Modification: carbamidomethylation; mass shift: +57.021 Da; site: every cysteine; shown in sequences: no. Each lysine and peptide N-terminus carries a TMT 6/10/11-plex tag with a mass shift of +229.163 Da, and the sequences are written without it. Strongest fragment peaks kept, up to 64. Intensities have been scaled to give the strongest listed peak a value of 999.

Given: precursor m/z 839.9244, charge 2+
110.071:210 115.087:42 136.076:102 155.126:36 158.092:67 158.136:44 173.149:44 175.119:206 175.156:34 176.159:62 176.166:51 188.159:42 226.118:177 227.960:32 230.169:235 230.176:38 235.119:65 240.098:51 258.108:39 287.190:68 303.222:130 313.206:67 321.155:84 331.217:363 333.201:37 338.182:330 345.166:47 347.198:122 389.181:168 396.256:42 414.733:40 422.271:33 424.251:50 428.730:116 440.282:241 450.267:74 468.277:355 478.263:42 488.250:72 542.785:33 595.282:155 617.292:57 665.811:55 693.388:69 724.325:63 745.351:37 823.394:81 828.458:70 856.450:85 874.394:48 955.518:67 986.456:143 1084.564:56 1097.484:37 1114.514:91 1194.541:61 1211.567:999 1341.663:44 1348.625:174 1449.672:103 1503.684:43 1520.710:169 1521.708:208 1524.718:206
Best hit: THPQYVEQEYR
Reliability: 99%
Close rivals: none
Formula: C72[13C]4H112N19[15N]O23
Calculated monoisotopic mass: 1677.8314 Da
Error: +1.7 ppm
Explained intensity: 76%
Backbone bonds with an ion: 9 of 10
Order not shown by the fragments: Q8-E9
Assignments:
110.071 210 H immonium
115.087 42 ?
136.076 102 Y immonium
155.126 36 ?
158.092 67 y1-NH3+
158.136 44 ?
173.149 44 ?
175.119 206 y1+
175.156 34 ?
176.159 62 ?
176.166 51 ?
188.159 42 ?
226.118 177 int PQ
227.960 32 ?
230.169 235 tag ion
230.176 38 ?
235.119 65 int HP
240.098 51 int EQ-H2O
258.108 39 int EQ
287.190 68 ?
303.222 130 a1+
313.206 67 ?
321.155 84 y2-NH3+
331.217 363 b1+
333.201 37 ?
338.182 330 y2+
345.166 47 ?
347.198 122 ?
389.181 168 int PQY
396.256 42 ?
414.733 40 ?
422.271 33 ?
424.251 50 ?
428.730 116 b5++
440.282 241 a2+
450.267 74 b2-H2O+
468.277 355 b2+
478.263 42 b6++
488.250 72 int PQYV
542.785 33 b7++
595.282 155 y4+
617.292 57 int PQYVE
665.811 55 y10-H2O++
693.388 69 b4+
724.325 63 y5+
745.351 37 int PQYVEQ
823.394 81 y6+
828.458 70 a5+
856.450 85 b5+
874.394 48 ?
955.518 67 b6+
986.456 143 y7+
1084.564 56 b7+
1097.484 37 y8-NH3+
1114.514 91 y8+
1194.541 61 y9-NH3+
1211.567 999 y9+
1341.663 44 b9+
1348.625 174 y10+
1449.672 103 ?
1503.684 43 ?
1520.710 169 ?
1521.708 208 ?
1524.718 206 ?

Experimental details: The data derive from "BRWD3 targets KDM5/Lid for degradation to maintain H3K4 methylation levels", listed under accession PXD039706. Organism(s): Drosophila melanogaster. Recorded for this sample: material: embryos; time: 18-24 h after egg laying; extract: anti-HA immunoprecipitation; mixed conditions: BRWD3-HA IP and Oregon-R control IP, 3 replicates each. The enzyme used for digestion was trypsin. The spectra come from Orbitrap Fusion, and fragmentation was by HCD.